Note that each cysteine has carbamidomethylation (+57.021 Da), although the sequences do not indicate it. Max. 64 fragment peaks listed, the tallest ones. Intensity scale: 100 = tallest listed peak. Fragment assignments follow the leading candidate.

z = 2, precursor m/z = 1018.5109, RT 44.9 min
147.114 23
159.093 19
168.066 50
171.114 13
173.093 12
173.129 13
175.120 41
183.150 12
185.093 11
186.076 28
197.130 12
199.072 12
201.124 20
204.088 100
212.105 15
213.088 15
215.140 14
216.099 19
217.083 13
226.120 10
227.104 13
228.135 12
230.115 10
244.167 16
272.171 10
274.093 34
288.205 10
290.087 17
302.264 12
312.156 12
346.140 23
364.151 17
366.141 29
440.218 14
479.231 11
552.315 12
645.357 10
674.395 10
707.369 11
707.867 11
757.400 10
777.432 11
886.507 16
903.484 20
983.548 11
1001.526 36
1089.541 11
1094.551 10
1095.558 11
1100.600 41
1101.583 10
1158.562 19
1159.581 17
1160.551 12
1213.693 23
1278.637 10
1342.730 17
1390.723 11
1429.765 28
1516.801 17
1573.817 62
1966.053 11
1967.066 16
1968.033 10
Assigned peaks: y1 +R (175.120), y2 +I (288.205), y5 +EVE (645.357), y7 +QL (886.507), y8 +D (1001.526), y9 +V (1100.600), y10 +I (1213.693), y11 +E (1342.730), y12 +S (1429.765), y13 +S (1516.801), y14 +G (1573.817), b2 +ES (217.083), b3 +F (364.151), b2-18 (199.072), b3-18 (346.140)
Peptide candidates:
1) ESFVGSSEIVDQLEVEIR, very likely, 90%
Formula: C88H142N22O33 | Monoisotopic mass: 2035.0110 Da | Precursor error: -1.8 ppm | Intensity explained: 31% | Source protein: Olfactomedin 4 (OLFM4, F7DPZ6) | Protein positions: 164-181 | Protein's organism: Equus caballus | Neutral mass: 2035.007 Da

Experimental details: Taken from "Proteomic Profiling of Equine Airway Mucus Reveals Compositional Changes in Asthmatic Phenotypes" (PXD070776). This one is from Equus caballus. Peptides were produced with trypsin as the protease. Note that the data were acquired on Q Exactive HF with HCD fragmentation.